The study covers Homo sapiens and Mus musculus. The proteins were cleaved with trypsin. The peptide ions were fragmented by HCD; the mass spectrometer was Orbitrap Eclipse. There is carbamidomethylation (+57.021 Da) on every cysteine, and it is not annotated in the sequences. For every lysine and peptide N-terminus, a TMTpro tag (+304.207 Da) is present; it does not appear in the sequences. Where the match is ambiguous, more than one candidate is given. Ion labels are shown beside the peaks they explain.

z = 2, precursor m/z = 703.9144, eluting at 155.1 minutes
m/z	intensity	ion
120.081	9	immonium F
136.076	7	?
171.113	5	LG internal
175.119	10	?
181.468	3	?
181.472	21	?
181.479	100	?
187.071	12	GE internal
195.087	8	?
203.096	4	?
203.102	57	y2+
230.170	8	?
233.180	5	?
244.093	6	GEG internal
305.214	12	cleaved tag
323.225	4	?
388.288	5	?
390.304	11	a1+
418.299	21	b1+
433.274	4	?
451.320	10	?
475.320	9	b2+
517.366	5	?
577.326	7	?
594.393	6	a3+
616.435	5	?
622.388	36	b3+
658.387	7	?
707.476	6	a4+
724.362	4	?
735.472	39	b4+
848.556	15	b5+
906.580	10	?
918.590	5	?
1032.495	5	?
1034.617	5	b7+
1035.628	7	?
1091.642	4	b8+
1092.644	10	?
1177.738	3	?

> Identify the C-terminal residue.
Serine, symbol S.

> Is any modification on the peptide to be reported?
No.

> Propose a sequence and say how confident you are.
  LGFLLGEGIPS [99%]